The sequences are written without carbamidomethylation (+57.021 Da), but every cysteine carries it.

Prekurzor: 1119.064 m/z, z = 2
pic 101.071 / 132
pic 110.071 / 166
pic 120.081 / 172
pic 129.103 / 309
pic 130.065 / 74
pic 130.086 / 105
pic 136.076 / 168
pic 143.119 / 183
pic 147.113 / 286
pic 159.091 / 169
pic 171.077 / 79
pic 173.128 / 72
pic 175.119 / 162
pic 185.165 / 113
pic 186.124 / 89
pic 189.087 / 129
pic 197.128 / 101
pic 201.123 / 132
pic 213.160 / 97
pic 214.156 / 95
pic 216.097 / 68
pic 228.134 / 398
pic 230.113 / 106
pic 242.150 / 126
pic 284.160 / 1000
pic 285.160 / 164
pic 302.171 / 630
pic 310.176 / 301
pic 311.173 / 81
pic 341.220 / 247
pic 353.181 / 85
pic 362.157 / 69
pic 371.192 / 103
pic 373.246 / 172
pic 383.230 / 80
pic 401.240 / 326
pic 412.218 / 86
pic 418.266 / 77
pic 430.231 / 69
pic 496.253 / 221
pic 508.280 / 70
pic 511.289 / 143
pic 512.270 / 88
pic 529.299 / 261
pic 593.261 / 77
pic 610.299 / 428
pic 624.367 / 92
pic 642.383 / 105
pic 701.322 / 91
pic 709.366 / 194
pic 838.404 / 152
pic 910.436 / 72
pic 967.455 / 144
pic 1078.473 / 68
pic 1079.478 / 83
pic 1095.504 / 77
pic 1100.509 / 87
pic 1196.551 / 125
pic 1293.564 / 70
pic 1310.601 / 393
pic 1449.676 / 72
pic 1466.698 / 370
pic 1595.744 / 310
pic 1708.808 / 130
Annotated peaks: y1 (147.11) | y2 (310.18) | y3 (496.25) | y4 (610.30) | y5 (709.37) | y6 (838.40) | y7 (967.46) | y8 (1095.50) | y9 (1196.55) | y10 (1310.60) | y12 (1466.70) | y13 (1595.74) | y14 (1708.81) | b2 (189.09) | b3 (302.17) | b4 (401.24) | b5 (529.30) | b6 (642.38) | y1-H2O (129.10) | y1-NH3 (130.09) | y8-NH3 (1078.47) | y10-NH3 (1293.56) | y12-NH3 (1449.68) | y15-NH3++ (910.44) | b2-H2O (171.08) | b3-H2O (284.16) | b4-H2O (383.23) | b5-H2O (511.29) | b5-NH3 (512.27) | b6-H2O (624.37) | a4 (373.25) | int SL-CO (173.13) | int LV-CO (185.17) | int SL (201.12) | int LV (213.16) | int QI-CO (214.16) | int NT (216.10) | int VQ (228.13) | int TQ (230.11) | int QI (242.15) | int LVQ (341.22) | int QIE-H2O (353.18) | int QIE (371.19) | imm(Q) (101.07) | imm(Y) (136.08) | imm(W) (159.09) | y8-NH3 13C (1079.48)
Match: TSLVQIEGVNTQEEVNWYK
Confidence: 0.99
Chemical formula: C99H153N25O34
Calculated mass: 2236.1012 Da
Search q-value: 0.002
Precursor neutral mass: 2236.113 Da
Peptide ends: one end was not made by the enzyme
Residues the ladder does not order: T1-S2, G8-V9

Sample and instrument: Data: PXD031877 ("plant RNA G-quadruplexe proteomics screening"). The material is from Arabidopsis thaliana. Proteomics screen to find RNA G-quadruplex (rG4) binding proteins in Arabidopsis thaliana. Biotinylated rG4 bait or single-stranded RNA (for comparison) was used to pull down proteins from seedling lysate, with two biological repeats per bait. Sample conditions: material: 7-day-old seedling lysate. Protein cleavage by trypsin. Note that the instrument was Q Exactive HF-X.